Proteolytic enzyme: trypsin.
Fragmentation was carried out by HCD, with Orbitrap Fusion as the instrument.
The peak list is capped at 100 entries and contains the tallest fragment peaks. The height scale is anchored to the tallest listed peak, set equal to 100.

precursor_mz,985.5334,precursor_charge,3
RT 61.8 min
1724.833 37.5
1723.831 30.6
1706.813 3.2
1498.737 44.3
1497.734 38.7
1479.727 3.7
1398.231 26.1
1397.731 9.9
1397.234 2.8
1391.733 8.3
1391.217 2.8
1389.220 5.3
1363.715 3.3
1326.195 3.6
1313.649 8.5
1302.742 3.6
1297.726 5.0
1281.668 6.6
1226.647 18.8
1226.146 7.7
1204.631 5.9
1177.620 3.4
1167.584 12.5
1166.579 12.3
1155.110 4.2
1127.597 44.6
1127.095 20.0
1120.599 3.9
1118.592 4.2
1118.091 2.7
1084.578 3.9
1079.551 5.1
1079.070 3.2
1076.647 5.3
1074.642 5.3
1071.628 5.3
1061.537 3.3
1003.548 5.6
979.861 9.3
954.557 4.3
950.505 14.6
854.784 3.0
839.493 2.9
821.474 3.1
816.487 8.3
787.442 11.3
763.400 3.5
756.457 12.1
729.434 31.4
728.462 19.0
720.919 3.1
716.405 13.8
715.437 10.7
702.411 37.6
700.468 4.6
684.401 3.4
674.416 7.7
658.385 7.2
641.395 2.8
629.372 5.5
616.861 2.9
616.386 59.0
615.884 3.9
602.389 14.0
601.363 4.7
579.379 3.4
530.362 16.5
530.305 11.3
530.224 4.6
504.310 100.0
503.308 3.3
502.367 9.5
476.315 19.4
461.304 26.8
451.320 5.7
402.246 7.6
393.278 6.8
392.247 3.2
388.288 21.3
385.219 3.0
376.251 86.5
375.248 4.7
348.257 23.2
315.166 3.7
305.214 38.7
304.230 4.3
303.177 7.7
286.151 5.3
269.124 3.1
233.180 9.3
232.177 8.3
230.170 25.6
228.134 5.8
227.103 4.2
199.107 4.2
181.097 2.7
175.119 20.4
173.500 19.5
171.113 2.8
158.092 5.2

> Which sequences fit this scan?
1. (tmtpro)-AQPTPK(tmtpro)PEPSFSEYASVQVQR, probability 0.99

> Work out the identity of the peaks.
158.09: y1-NH3, 171.11: internal PT-CO, 175.12: y1, 181.10: internal PT-H2O, 199.11: internal PT, 227.10: internal PE, 228.13: internal VQ, 286.15: y2-NH3, 303.18: y2, 305.21: whole tag, 315.17: internal SVQ, 348.26: a1, 376.25: b1, 385.22: y3-NH3, 402.25: y3, 476.32: a2, 502.37: internal PK(tmtpro)-CO, 504.31: b2, 530.31: y4, 530.36: internal PK(tmtpro), 601.36: b3, 616.39: b6²⁺, 629.37: y5, 674.42: a4, 684.40: b4-H2O, 702.41: b4, 716.41: y6, 720.92: b8-NH3²⁺, 728.46: internal PTPK(tmtpro), 729.43: b8²⁺, 756.46: internal PK(tmtpro)PE, 787.44: y7, 821.47: b10²⁺, 950.51: y8, 954.56: internal PTPK(tmtpro)PE, 979.86: precursor-NH3³⁺, 1061.54: y9-H2O, 1079.55: y9, 1084.58: b14²⁺, 1118.09: y17-H2O²⁺, 1118.59: y17-NH3²⁺, 1127.10: y17²⁺, 1127.60: y17²⁺+i, 1155.11: b16-NH3²⁺, 1166.58: y10, 1167.58: y10+i, 1177.62: y18²⁺, 1204.63: b17-NH3²⁺, 1226.15: y19²⁺, 1226.65: y19²⁺+i, 1281.67: y20-NH3²⁺, 1313.65: y11, 1479.73: y13-H2O, 1497.73: y13, 1498.74: y13+i, 1706.81: y15-NH3, 1723.83: y15, 1724.83: y15+i